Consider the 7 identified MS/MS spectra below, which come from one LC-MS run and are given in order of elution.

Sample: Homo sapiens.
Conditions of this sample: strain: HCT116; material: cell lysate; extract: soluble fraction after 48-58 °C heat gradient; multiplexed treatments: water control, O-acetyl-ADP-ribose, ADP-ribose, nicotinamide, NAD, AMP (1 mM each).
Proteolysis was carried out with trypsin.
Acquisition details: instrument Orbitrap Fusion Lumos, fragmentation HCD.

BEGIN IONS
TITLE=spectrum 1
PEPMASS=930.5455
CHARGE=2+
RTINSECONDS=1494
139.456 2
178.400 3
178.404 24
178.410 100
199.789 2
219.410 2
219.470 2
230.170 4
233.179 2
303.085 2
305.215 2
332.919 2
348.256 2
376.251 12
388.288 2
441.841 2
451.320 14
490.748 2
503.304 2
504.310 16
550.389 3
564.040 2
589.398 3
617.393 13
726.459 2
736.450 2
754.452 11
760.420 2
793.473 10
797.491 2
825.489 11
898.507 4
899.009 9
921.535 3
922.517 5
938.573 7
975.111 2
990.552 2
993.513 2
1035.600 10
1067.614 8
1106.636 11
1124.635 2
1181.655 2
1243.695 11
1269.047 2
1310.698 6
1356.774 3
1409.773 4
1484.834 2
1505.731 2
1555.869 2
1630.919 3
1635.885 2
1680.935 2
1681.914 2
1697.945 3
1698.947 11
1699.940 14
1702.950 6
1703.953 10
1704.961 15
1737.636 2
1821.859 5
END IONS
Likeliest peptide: [TMTpro]-AQIHALEGGEVK[TMTpro]
Posterior probability: 0.99
Alternatives: none in contention
Error: +0.1 ppm
Cleavages seen: 11 of 11
Identified fragments:
* 305.215 = tag ion
* 348.256 = a1
* 376.251 = b1
* 451.320 = y1
* 504.310 = b2
* 550.389 = y2
* 589.398 = a3
* 617.393 = b3
* 726.459 = a4
* 736.450 = y4
* 754.452 = b4
* 793.473 = y5
* 797.491 = a5
* 825.489 = b5
* 921.535 = precursor-H2O^2
* 922.517 = y6
* 938.573 = b6
* 1035.600 = y7
* 1067.614 = b7
* 1106.636 = y8
* 1124.635 = b8
* 1181.655 = b9
* 1243.695 = y9
* 1310.698 = b10
* 1356.774 = y10
* 1409.773 = b11
* 1484.834 = y11

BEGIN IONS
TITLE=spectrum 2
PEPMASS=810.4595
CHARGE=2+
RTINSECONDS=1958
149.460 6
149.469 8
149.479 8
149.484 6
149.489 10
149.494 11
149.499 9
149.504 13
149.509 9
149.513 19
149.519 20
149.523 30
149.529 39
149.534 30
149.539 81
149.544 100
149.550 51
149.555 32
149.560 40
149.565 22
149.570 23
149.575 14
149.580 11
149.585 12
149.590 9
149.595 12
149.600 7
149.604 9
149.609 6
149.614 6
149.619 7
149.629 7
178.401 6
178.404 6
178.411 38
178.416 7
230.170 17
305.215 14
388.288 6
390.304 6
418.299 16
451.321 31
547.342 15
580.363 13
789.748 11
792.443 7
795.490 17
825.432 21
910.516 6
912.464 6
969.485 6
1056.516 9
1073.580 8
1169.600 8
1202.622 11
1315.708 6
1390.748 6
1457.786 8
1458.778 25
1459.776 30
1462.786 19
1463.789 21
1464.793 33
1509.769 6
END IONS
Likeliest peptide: [TMTpro]-LEYDSGSLK[TMTpro]
Posterior probability: 0.90
Alternatives: none in contention
Error: -1.2 ppm
Cleavages seen: 8 of 8
Identified fragments:
* 305.215 = tag ion
* 390.304 = a1
* 418.299 = b1
* 451.321 = y1
* 547.342 = b2
* 795.490 = y5
* 825.432 = b4
* 910.516 = y6
* 912.464 = b5
* 969.485 = b6
* 1056.516 = b7
* 1073.580 = y7
* 1169.600 = b8
* 1202.622 = y8

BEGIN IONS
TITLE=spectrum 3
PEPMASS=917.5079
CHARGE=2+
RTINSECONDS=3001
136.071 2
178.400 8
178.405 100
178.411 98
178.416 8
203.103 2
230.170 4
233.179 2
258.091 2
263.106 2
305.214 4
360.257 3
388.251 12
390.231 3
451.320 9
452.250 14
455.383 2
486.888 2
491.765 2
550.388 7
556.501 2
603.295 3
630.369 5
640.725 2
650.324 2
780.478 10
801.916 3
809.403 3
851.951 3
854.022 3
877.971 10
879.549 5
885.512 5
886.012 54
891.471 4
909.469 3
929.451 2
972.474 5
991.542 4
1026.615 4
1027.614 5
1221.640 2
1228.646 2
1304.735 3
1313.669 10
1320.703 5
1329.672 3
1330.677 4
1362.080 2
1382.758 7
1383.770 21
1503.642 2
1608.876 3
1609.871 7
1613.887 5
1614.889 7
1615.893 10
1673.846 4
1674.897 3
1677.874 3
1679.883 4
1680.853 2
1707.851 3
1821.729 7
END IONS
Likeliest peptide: [TMTpro]-M[Oxidation]PC[Carbamidomethyl]VFVTEVK[TMTpro]
Posterior probability: 0.90
Alternatives: none in contention
Error: -0.7 ppm
Cleavages seen: 6 of 9
Identified fragments:
* 305.214 = tag ion
* 451.320 = y1
* 452.250 = b1
* 550.388 = y2
* 780.478 = y4
* 879.549 = y5
* 885.512 = precursor-CH4SO^2
* 891.471 = b5-CH4SO
* 1026.615 = y6
* 1027.614 = y6+i
* 1382.758 = y9

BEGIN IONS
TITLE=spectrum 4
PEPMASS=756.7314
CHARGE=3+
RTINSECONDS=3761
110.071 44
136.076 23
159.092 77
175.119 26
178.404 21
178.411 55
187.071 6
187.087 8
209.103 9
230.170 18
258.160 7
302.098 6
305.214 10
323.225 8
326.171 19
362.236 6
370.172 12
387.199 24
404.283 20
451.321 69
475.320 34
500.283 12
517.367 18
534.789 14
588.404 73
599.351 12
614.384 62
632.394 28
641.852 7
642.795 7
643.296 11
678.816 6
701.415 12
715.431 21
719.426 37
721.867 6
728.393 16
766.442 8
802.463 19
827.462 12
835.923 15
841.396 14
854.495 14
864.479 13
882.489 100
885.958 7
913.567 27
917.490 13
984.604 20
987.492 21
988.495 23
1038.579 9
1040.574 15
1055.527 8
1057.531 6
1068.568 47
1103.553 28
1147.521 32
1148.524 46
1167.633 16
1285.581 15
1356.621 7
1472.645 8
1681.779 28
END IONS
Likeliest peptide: [TMTpro]-GIIPLDAHC[Carbamidomethyl]C[Carbamidomethyl]VEVLPDR
Posterior probability: 0.99
Alternatives: none in contention
Error: -0.1 ppm
Cleavages seen: 13 of 16
Identified fragments:
* 110.071 = imm. H
* 175.119 = y1
* 305.214 = tag ion
* 326.171 = internal-PLD
* 362.236 = b1
* 370.172 = y3-NH3
* 387.199 = y3
* 475.320 = b2
* 500.283 = y4
* 588.404 = b3
* 599.351 = y5
* 642.795 = y10^2
* 643.296 = y10^2+i
* 728.393 = y6
* 827.462 = y7
* 913.567 = b6
* 984.604 = b7
* 987.492 = y8
* 988.495 = y8+i
* 1147.521 = y9

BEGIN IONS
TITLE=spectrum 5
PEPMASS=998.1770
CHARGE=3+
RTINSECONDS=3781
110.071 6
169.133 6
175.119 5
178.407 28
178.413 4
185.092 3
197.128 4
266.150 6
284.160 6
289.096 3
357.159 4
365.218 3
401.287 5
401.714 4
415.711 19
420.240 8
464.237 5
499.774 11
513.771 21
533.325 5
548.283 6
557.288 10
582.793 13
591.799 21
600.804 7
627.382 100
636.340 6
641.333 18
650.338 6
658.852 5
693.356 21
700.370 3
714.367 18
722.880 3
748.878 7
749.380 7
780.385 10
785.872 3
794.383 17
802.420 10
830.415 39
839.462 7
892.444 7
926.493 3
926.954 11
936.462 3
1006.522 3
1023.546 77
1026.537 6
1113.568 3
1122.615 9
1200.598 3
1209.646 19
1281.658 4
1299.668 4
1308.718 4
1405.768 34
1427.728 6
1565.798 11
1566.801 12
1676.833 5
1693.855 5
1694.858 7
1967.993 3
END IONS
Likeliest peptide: [TMTpro]-DLC[Carbamidomethyl]HPVSSVQC[Carbamidomethyl]PVSVPSPDPELLR
Posterior probability: 0.99
Alternatives: none in contention
Error: -0.9 ppm
Cleavages seen: 20 of 23
Identified fragments:
* 110.071 = imm. H
* 169.133 = internal-PV-CO
* 175.119 = y1
* 185.092 = internal-PS
* 197.128 = internal-PV
* 266.150 = internal-PVS-H2O
* 284.160 = internal-PVS
* 289.096 = internal-QC[Carbamidomethyl]
* 357.159 = internal-C[Carbamidomethyl]PV
* 401.287 = y3
* 415.711 = b4^2
* 420.240 = b1
* 464.237 = b5^2
* 513.771 = b6^2
* 533.325 = b2
* 548.283 = b7-H2O^2
* 557.288 = b7^2
* 591.799 = b8-H2O^2
* 600.804 = b8^2
* 627.382 = y5
* 641.333 = b9-H2O^2
* 650.338 = b9^2
* 693.356 = b3
* 714.367 = b10^2
* 785.872 = b11-NH3^2
* 794.383 = b11^2
* 802.420 = a4
* 830.415 = b4
* 839.462 = y7
* 892.444 = b13^2
* 926.493 = y8
* 926.954 = b14-H2O^2
* 1006.522 = y9-NH3
* 1023.546 = y9
* 1026.537 = b6
* 1113.568 = b7
* 1122.615 = y10
* 1200.598 = b8
* 1209.646 = y11
* 1281.658 = b9-H2O
* 1299.668 = b9
* 1308.718 = y12
* 1405.768 = y13
* 1427.728 = b10
* 1565.798 = y14
* 1566.801 = y14+i
* 1676.833 = y15-NH3
* 1693.855 = y15
* 1694.858 = y15+i

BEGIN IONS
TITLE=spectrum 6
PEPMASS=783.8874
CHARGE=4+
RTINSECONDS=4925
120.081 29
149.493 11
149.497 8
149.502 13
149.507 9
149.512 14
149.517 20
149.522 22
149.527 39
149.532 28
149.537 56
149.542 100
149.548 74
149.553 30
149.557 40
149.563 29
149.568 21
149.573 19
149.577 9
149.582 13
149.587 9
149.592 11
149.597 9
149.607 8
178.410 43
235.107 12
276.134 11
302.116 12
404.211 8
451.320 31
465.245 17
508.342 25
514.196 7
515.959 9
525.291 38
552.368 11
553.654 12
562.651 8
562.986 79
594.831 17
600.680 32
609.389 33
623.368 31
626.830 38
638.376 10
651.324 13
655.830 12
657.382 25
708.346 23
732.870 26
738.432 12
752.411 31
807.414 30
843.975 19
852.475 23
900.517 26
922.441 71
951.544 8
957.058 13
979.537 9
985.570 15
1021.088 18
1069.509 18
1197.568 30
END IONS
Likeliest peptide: [TMTpro]-C[Carbamidomethyl]WGVDFQLGSDVPDPGM[Oxidation]VNEGTK[TMTpro]
Posterior probability: 0.99
Alternatives: none in contention
Error: +0.5 ppm
Cleavages seen: 15 of 22
Identified fragments:
* 120.081 = imm. F
* 302.116 = internal-PGM[Oxidation]
* 451.320 = y1
* 465.245 = b1
* 514.196 = internal-PDPGM[Oxidation]
* 552.368 = y2
* 594.831 = y9-CH4SO^2
* 609.389 = y3
* 626.830 = y9^2
* 651.324 = b2
* 708.346 = b3
* 732.870 = y11^2
* 738.432 = y4
* 807.414 = b4
* 852.475 = y5
* 922.441 = b5
* 951.544 = y6
* 1069.509 = b6
* 1197.568 = b7

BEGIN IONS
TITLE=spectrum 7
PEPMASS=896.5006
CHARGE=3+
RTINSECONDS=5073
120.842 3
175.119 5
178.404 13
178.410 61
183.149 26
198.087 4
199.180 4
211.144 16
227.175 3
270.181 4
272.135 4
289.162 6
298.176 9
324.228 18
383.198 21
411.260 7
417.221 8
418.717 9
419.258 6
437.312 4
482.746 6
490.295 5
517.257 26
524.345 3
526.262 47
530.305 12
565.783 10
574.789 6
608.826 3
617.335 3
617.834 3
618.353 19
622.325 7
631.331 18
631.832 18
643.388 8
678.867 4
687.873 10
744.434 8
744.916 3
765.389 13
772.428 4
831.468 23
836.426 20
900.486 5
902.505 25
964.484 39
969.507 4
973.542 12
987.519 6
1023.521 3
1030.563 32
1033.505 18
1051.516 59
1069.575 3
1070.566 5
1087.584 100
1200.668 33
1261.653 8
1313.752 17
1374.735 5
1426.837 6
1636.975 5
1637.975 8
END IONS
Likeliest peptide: [TMTpro]-NAQM[Oxidation]AQSPILLLGGAASTLLQNR
Posterior probability: 0.99
Alternatives: none in contention
Error: +1.4 ppm
Cleavages seen: 21 of 22
Identified fragments:
* 175.119 = y1
* 183.149 = internal-PI-CO
* 199.180 = internal-IL-CO
* 211.144 = internal-PI
* 227.175 = internal-IL
* 272.135 = y2-NH3
* 289.162 = y2
* 298.176 = internal-SPI
* 324.228 = internal-PIL
* 411.260 = internal-SPIL
* 417.221 = y3
* 419.258 = b1
* 437.312 = internal-PILL
* 490.295 = b2
* 530.305 = y4
* 618.353 = b3
* 643.388 = y5
* 744.434 = y6
* 765.389 = b4
* 772.428 = b5-CH4SO
* 831.468 = y7
* 836.426 = b5
* 900.486 = b6-CH4SO
* 902.505 = y8
* 964.484 = b6
* 973.542 = y9
* 987.519 = b7-CH4SO
* 1023.521 = a7
* 1030.563 = y10
* 1033.505 = b7-H2O
* 1051.516 = b7
* 1069.575 = y11-H2O
* 1070.566 = y11-NH3
* 1087.584 = y11
* 1200.668 = y12
* 1261.653 = b9
* 1313.752 = y13
* 1374.735 = b10
* 1426.837 = y14
* 1636.975 = y16
* 1637.975 = y16+i